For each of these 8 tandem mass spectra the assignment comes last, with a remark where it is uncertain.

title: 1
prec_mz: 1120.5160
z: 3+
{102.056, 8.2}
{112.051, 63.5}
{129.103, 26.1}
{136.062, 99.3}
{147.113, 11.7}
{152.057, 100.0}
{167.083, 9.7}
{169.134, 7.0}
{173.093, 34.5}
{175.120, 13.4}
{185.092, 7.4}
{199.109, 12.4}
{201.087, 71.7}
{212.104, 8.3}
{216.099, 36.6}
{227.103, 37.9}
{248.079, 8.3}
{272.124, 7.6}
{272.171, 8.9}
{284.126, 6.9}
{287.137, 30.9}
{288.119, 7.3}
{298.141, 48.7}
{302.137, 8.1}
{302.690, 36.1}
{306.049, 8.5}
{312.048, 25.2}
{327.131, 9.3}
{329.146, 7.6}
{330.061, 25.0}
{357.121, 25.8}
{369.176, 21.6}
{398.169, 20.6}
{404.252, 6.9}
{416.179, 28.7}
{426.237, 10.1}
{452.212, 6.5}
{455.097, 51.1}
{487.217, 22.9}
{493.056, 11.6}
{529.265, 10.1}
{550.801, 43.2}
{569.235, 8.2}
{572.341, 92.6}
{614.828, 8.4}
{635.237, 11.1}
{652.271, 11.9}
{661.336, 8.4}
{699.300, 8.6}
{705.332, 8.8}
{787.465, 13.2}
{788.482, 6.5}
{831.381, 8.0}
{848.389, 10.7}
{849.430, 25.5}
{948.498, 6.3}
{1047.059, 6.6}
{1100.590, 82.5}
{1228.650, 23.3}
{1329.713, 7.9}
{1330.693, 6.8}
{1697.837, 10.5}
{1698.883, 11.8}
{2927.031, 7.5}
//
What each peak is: y1 at 147.113; y4 at 404.252; y6 at 572.341; y8 at 787.465; y11 at 1100.590; y11²⁺ at 550.801; y13 at 1228.650; y13²⁺ at 614.828; y14 at 1329.713; y18 at 1697.837; y18²⁺ at 849.430; b2 at 201.087; b3 at 288.119; b4 at 416.179; b5 at 487.217; y1-H2O at 129.103; b4-H2O at 398.169; b7-H2O at 699.300; a2 at 173.093; internal EAA at 272.124; internal AET-H2O at 284.126; internal SQA at 287.137; internal PEA at 298.141; internal AET at 302.137; internal QAE at 329.146; internal PEAA at 369.176; internal PATGV at 426.237; internal PSESK at 529.265; internal PNNQD at 569.235; Imm-E at 102.056
Peptide candidates: {"AESQAETPNNQDT[Phospho]PVPEAATGAPSESKPATGVK": "tentative", "AESQAET[Phospho]PNNQDTPVPEAATGAPSESKPATGVK": "speculative"}
The site of the modification is ambiguous.
Source protein: DNA primase (NCU02232, Q7S4G2)

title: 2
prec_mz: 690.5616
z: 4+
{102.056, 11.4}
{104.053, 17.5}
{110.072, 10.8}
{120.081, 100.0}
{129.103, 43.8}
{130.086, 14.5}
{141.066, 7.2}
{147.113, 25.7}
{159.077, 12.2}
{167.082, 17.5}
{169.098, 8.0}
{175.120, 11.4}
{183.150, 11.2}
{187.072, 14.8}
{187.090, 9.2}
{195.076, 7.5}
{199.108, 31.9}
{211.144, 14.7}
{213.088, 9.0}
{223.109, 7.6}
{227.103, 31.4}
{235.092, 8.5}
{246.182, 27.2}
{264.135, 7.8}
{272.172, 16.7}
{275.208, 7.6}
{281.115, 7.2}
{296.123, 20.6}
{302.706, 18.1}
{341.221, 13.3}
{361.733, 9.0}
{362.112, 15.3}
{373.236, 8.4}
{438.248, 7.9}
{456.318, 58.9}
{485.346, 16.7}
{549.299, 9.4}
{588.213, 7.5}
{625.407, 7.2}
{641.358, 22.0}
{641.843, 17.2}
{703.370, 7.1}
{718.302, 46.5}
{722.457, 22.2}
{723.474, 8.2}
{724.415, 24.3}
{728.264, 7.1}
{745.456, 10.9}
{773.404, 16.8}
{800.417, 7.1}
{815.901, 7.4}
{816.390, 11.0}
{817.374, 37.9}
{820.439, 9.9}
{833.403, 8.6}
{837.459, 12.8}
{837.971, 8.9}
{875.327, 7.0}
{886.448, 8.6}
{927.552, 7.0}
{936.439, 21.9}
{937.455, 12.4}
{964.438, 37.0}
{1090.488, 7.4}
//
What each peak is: y1 at 147.113; y2 at 275.208; y4 at 485.346; y7 at 820.439; b6 at 718.302; b7 at 817.374; b8 at 964.438; y1-H2O at 129.103; y1-NH3 at 130.086; y6-H3PO4 at 625.407; y7-H3PO4 at 722.457; y7-H3PO4²⁺ at 361.733; a2 at 235.092; a8 at 936.439; Imm-E at 102.056; Imm-M at 104.053; Imm-F at 120.081
Peptide candidates: {"MMSRPDVFPPSPESAET[Phospho]PAS[Phospho]PLKK": "tentative", "MMSRPDVFPPS[Phospho]PESAETPAS[Phospho]PLKK": "speculative", "MMSRPDVFPPSPES[Phospho]AETPAS[Phospho]PLKK": "speculative"}
The site of the modification is ambiguous.
Source protein: Zinc finger C2H2 LYAR-type domain-containing protein (NCU03274, V5IR20)

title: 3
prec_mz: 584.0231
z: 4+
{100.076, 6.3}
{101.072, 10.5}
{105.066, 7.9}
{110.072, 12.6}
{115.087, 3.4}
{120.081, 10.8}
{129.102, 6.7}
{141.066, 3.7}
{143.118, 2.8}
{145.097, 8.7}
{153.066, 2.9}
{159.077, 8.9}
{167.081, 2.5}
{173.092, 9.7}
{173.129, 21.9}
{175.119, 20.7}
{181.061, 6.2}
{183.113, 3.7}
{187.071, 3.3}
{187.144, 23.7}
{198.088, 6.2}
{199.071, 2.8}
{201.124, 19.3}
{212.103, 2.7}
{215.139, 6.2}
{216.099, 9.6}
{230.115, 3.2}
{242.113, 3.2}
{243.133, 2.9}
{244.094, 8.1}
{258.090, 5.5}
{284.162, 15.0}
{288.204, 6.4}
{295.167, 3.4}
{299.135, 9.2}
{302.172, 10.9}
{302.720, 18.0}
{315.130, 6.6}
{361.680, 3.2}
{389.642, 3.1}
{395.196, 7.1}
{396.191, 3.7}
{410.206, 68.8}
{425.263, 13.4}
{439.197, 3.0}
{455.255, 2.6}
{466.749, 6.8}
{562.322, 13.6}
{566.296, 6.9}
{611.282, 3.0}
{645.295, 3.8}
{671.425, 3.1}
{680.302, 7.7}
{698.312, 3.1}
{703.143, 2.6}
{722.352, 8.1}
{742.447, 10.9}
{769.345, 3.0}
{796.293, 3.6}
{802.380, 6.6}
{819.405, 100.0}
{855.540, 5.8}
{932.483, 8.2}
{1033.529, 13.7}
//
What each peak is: y1 at 175.119; y2 at 288.204; y3 at 425.263; y4 at 562.322; y5 at 722.352; y5²⁺ at 361.680; y6 at 819.405; y6²⁺ at 410.206; y7 at 932.483; y7²⁺ at 466.749; y8 at 1033.529; b2 at 173.092; y6-NH3 at 802.380; b9-H2O at 796.293; a2 at 145.097; internal TG-H2O at 141.066; internal TG at 159.077; internal TV-CO at 173.129; internal TV-H2O at 183.113; internal TI-CO at 187.144; internal SQ-H2O at 198.088; internal TV at 201.124; internal QT-H2O at 212.103; internal TI at 215.139; internal SQ at 216.099; internal QT at 230.115; internal PC[Carbamidomethyl] at 258.090; internal TVT-H2O at 284.162; internal TVT at 302.172; internal PC[Carbamidomethyl]HHI at 645.295; Imm-Q at 101.072; Imm-H at 110.072
Peptide candidates: {"ATTGT[Phospho]GTGSASQTVTIPC[Carbamidomethyl]HHIR": "speculative", "ATTGTGTGS[Phospho]ASQTVTIPC[Carbamidomethyl]HHIR": "speculative", "ATTGTGTGSAS[Phospho]QTVTIPC[Carbamidomethyl]HHIR": "speculative", "ATTGTGT[Phospho]GSASQTVTIPC[Carbamidomethyl]HHIR": "speculative"}
The site of the modification is ambiguous.

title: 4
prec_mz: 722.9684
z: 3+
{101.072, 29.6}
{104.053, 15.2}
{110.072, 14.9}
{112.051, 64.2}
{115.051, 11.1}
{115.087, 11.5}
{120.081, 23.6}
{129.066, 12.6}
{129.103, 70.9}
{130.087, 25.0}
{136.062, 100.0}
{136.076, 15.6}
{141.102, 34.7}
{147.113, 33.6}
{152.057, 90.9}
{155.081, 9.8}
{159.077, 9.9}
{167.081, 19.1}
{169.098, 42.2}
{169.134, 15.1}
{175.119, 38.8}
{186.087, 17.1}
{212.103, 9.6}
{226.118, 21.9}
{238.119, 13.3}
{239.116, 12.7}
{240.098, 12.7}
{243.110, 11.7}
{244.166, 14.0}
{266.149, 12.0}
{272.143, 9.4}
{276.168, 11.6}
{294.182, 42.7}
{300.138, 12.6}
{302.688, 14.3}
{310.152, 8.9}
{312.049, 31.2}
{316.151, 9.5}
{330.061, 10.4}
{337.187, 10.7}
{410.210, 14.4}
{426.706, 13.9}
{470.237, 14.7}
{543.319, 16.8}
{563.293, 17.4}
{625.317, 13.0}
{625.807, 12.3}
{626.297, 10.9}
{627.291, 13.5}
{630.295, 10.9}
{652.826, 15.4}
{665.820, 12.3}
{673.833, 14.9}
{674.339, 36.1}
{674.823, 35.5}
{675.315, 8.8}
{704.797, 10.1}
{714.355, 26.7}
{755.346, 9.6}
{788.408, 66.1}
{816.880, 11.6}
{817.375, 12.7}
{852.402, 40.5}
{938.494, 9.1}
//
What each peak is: y1 at 175.119; y2 at 276.168; y5 at 627.291; y6 at 755.346; y7 at 852.402; y7²⁺ at 426.706; y5-CH4SO at 563.293; y7-CH4SO at 788.408; b3-H3PO4 at 300.138; Imm-Q at 101.072; Imm-M at 104.053; Imm-F at 120.081
Peptide candidates: {"MS[Phospho]VSSTSGQGGQQPQGM[Oxidation]FTR": "speculative", "MSVS[Phospho]STSGQGGQQPQGM[Oxidation]FTR": "speculative", "MSVSS[Phospho]TSGQGGQQPQGM[Oxidation]FTR": "speculative", "MSVSSTS[Phospho]GQGGQQPQGM[Oxidation]FTR": "speculative"}
The site of the modification is ambiguous.

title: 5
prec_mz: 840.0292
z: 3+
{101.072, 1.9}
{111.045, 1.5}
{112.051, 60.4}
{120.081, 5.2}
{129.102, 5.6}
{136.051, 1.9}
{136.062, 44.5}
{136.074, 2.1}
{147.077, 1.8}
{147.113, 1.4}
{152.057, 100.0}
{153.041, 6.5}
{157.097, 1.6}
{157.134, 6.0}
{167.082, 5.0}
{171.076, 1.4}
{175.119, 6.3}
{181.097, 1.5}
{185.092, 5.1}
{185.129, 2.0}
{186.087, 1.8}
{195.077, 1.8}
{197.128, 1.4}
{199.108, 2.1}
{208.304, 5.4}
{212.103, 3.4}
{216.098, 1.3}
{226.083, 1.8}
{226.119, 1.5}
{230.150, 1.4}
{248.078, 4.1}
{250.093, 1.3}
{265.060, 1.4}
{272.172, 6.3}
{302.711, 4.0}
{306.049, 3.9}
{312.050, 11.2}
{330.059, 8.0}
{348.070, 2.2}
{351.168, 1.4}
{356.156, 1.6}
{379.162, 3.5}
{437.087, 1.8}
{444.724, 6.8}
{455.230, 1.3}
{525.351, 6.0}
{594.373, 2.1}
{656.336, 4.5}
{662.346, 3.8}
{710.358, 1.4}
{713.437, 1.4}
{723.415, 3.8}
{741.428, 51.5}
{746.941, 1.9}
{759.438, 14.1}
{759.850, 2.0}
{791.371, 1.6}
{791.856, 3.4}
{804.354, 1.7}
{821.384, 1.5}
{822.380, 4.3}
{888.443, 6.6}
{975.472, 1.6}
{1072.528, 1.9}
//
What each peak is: y1 at 175.119; y2 at 272.172; y6 at 662.346; y8 at 888.443; y8²⁺ at 444.724; y9 at 975.472; y10 at 1072.528; b2 at 186.087; b4-H2O at 356.156
Peptide candidates: {"ANTSLDM[Oxidation]ASSTS[Phospho]PSPSPESTTTPR": "tentative", "ANTSLDM[Oxidation]ASSTSPS[Phospho]PSPESTTTPR": "speculative", "ANTSLDM[Oxidation]ASST[Phospho]SPSPSPESTTTPR": "speculative"}
The site of the modification is ambiguous.

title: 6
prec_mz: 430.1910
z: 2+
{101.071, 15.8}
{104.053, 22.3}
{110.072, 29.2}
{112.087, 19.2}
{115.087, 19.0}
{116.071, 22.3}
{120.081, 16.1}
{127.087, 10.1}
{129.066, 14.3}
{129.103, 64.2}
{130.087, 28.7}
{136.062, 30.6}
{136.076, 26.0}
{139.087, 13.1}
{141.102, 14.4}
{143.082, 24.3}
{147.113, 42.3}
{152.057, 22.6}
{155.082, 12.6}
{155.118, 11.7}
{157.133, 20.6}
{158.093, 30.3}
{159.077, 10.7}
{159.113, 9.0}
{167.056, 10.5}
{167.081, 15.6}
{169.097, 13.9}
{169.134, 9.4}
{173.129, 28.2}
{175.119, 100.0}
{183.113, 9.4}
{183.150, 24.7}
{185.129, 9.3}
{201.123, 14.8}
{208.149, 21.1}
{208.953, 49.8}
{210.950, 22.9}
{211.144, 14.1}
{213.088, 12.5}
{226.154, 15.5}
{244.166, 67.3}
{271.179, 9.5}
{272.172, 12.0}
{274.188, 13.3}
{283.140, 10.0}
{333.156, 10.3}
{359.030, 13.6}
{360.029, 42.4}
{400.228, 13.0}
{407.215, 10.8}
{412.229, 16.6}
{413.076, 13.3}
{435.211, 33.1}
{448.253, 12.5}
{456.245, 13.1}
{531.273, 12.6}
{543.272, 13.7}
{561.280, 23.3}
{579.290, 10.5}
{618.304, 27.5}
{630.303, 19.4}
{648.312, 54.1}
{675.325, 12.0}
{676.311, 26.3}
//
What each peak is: y1 at 175.119; y2 at 274.188; y4 at 448.253; y5 at 579.290; y1-NH3 at 158.093; y5-H2O at 561.280; y6-H3PO4 at 648.312; b2-H3PO4 at 183.113; Imm-M at 104.053; Imm-R-NH3 at 112.087
Peptide candidates: {"LS[Phospho]MSSVR": "good"}
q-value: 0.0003
Source protein: NADP-dependent malic enzyme (NCU03651, V5IL35)

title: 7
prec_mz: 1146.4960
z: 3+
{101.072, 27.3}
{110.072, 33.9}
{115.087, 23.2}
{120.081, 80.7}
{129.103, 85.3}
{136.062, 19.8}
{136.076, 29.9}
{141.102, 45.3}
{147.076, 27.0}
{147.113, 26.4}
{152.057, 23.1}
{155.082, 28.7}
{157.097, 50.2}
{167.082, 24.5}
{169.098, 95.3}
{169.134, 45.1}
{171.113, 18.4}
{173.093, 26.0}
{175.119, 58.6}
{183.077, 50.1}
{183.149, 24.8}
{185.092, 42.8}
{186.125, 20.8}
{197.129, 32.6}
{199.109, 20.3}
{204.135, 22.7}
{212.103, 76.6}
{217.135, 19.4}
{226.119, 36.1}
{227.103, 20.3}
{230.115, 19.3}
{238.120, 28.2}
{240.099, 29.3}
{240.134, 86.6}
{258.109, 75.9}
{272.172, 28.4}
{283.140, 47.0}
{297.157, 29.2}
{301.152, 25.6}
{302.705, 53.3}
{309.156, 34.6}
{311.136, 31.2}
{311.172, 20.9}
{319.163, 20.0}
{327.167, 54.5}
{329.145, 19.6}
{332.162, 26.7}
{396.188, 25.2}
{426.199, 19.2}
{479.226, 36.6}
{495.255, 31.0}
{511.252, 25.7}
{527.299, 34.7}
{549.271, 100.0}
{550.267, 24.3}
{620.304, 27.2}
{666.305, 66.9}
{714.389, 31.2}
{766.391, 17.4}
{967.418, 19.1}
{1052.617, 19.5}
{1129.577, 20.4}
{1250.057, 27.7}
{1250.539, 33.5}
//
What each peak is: y1 at 147.113; y4 at 511.252; y8 at 967.418; b3 at 258.109; b4 at 329.145; b5 at 426.199; y1-H2O at 129.103; y2-NH3²⁺ at 147.076; y23-H3PO4²⁺ at 1250.057; b2-H2O at 183.077; b3-H2O at 240.099; b4-H2O at 311.136; b6-H2O at 479.226; b7-H2O at 550.267; a2 at 173.093; a3 at 230.115; a4 at 301.152; internal GAP at 226.119; internal APA at 240.134; internal AGAP at 297.157; internal APAA at 311.172; internal PAAS at 327.167; Imm-H at 110.072; Imm-Y at 136.076
Peptide candidates: {"EAGAPAASSVPVGSVLDAHVS[Phospho]EEDDNNNNSNYK": "fair", "EAGAPAASSVPVGS[Phospho]VLDAHVSEEDDNNNNSNYK": "speculative"}
The site of the modification is ambiguous.
Source protein: rRNA-processing protein FYV7 (NCU07687, Q7S9L5)

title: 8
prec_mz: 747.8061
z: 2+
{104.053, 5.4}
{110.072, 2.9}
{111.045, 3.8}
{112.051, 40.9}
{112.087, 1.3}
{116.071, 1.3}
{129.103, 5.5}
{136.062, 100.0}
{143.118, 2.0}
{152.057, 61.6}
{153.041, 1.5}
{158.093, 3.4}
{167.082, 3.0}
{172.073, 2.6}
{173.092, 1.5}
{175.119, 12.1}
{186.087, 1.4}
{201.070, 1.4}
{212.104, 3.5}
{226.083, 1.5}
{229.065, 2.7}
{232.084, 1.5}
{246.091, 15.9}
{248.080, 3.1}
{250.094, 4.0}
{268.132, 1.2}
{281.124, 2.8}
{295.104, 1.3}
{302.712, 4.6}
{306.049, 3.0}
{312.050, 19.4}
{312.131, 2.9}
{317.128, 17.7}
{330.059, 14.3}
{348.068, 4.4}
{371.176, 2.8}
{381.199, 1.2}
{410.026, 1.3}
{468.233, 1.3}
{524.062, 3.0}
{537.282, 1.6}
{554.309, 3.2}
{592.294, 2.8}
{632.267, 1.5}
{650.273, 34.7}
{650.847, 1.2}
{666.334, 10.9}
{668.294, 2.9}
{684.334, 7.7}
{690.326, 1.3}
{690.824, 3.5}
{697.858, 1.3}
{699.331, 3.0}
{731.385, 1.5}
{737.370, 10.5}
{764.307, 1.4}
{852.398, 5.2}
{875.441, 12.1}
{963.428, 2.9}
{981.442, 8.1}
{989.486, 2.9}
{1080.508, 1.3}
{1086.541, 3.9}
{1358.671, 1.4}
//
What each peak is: y1 at 175.119; y6 at 764.307; b2 at 246.091; b3 at 317.128; y1-NH3 at 158.093; y3-H3PO4 at 381.199; y4-H3PO4 at 468.233; y6-H3PO4 at 666.334; y7-H3PO4 at 737.370; y8-H3PO4 at 852.398; y9-H3PO4 at 981.442; y10-H3PO4 at 1080.508; b2-NH3 at 229.065; Imm-M at 104.053; Imm-H at 110.072; Imm-R-NH3 at 112.087
Peptide candidates: {"MNAVEDAPTSHS[Phospho]R": "fair", "MNAVEDAPTS[Phospho]HSR": "speculative"}
The site of the modification is ambiguous.
Source protein: PH domain-containing protein (NCU02750, Q7SGA0)

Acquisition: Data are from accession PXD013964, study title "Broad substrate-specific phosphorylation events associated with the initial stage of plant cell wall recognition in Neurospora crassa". The analysed material came from Neurospora crassa. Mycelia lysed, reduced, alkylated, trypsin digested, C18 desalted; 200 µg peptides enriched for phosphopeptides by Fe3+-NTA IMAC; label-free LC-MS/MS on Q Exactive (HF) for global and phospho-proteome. Cleavage enzyme: trypsin.